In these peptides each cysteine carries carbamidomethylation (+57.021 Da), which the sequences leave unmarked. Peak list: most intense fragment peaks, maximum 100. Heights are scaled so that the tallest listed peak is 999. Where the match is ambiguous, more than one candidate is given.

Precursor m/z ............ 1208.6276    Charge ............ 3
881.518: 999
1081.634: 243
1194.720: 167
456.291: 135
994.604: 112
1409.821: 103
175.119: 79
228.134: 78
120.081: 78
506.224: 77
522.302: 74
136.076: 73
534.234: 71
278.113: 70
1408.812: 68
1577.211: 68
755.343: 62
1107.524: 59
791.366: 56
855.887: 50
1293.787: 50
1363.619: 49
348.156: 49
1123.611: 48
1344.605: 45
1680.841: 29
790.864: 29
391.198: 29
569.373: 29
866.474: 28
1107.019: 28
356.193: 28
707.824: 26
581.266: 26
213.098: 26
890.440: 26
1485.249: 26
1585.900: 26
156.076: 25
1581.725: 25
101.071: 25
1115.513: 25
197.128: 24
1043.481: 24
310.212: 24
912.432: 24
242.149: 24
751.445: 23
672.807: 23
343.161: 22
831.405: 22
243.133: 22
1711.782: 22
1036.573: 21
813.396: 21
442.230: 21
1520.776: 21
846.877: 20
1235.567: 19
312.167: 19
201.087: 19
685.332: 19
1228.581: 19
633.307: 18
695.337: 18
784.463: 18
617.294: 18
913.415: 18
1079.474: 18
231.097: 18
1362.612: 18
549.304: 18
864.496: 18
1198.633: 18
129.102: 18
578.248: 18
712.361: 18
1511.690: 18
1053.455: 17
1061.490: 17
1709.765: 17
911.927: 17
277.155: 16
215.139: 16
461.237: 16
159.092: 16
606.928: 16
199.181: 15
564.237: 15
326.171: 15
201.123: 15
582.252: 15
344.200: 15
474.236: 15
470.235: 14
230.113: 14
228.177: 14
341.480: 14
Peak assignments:
Imm-Q 101.071
Imm-F 120.081
Imm-Y 136.076
y1 175.119
int EA 201.087
int SL 201.123
int EI-CO 215.139
int NL 228.134
int QT 230.113
int TE 231.097
b3 242.149
int EI 243.133
int IY 277.155
int EFA 348.156
y4 456.291
int FAEI 461.237
y5 569.373
y7 784.463
y8-NH3 864.496
y8 881.518
y9 994.604
y10 1081.634
y20++ 1123.611
y11 1194.720
y12 1293.787
Best candidate: LAGM[Oxidation]TGTAQTEATEFAEIYSLEVLSIPTNLPIAR [highly likely, 90%]
Chemical formula: C160H259N39O54S | Calculated monoisotopic mass: 3622.8440 Da | Share of listed intensity explained: 53% | Cleavages seen: 11 of 33 | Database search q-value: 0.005

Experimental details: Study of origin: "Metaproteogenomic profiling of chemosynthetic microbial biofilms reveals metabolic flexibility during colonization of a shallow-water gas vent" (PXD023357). Sample conditions: organism: microbial mat metagenome (Epsilon- and Gammaproteobacteria); material: filamentous microbial biofilm; setting: shallow-water marine gas vent, about 3 m depth; extract: total protein, Laemmli buffer and urea, in-gel trypsin digest; method: label-free nanoLC-MS/MS, C18, Q Exactive HF, data-dependent acquisition. Peptides were produced with trypsin as the protease.